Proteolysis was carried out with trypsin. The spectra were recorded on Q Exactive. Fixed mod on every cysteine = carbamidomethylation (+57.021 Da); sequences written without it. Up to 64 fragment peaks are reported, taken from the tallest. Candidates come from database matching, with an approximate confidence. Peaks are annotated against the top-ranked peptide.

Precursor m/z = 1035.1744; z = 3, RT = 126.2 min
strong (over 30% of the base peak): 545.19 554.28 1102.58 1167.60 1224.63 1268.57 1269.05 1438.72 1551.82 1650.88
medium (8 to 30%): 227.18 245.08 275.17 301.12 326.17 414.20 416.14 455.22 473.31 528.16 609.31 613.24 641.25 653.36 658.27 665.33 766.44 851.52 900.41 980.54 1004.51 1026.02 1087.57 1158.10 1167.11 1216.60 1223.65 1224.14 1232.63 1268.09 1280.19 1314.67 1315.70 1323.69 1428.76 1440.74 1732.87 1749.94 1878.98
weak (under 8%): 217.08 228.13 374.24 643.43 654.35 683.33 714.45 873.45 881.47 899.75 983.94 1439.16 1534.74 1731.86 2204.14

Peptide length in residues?
A total of 28 residues.

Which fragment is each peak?
a(2) = 217.08, internal-LL = 227.18, internal-VQ = 228.13, b(2) = 245.08, y(2) = 275.17, internal-ENG = 301.12, internal-EPV = 326.17, y(3) = 374.24, internal-NGEL = 414.20, b(4) = 416.14, internal-EPVE = 455.22, y(4) = 473.31, b(5)-NH3 = 528.16, b(5) = 545.19, internal-PVEEV = 554.28, b(6)-NH3 = 641.25, y(6) = 643.43, b(6) = 658.27, y(7) = 714.45, y(8) = 851.52, y(9) = 980.54, y(18)^2 = 1004.51, y(20)^2 = 1102.58, y(21)-H2O^2 = 1158.10, y(21)^2 = 1167.11, y(22)^2 = 1223.65, y(11) = 1224.63, y(23)^2 = 1280.19, y(12) = 1323.69, y(13) = 1438.72, b(14)-H2O = 1534.74, y(14) = 1551.82, y(15) = 1650.88, y(16) = 1749.94, y(17) = 1878.98, y(20) = 2204.14

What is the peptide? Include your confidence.
  DENGELLEPVEEVVIDVDEEHAGIVVQK 90%

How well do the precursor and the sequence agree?
Using the theoretical m/z of 1035.1821, one obtains an error of -7.4 ppm.

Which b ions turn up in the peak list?
b2, b4, b5 and b6.